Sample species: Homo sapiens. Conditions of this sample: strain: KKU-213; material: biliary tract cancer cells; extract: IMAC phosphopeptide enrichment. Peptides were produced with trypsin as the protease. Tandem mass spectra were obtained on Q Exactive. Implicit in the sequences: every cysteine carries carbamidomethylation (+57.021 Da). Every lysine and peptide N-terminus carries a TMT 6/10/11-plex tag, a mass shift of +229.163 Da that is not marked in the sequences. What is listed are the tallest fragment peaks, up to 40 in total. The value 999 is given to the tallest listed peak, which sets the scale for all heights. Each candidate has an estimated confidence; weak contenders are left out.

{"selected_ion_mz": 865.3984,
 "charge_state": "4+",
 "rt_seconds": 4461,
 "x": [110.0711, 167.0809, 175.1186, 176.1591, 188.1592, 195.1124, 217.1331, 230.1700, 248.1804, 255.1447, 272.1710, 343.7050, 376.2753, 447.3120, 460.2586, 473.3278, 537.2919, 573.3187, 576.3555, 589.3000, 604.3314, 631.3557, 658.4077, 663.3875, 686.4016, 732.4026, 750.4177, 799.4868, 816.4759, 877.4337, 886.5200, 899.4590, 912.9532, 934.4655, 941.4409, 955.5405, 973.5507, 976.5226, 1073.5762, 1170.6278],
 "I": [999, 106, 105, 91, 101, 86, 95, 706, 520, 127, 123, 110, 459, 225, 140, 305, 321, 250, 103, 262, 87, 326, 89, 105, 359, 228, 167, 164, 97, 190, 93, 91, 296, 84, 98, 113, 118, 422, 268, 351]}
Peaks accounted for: 175.1186 [y1 +R]; 272.1710 [y2 +P]; 631.3557 [y5 +PYV]; 732.4026 [y6 +T]; 976.5226 [y8 +PF]; 1073.5762 [y9 +P]; 537.2919 [y9++]; 1170.6278 [y10 +P]; 460.2586 [b2 +TE]; 589.3000 [b3 +E]; 255.1447 [y2-NH3]; 941.4409 [b7-H3PO4]; 195.1124 [internal PP]; 110.0711 [imm H]; 230.1700 [whole tag]
Peptide call: TEEPAS[Phospho]DKGS[Phospho]EAEAHMPPPFTPYVPR
Reliability: probable, 90%
Close rivals: n/a
Modifications: phosphorylation on S6 and phosphorylation on S10
Theoretical neutral mass: 3457.5708 Da
Source protein: Mechanosensitive cation channel TMEM63A (TMEM63A, O94886)
Species: Homo sapiens
Residues whose order the peaks leave open: T1-E2, P4-M16, P19-F20, P22-V24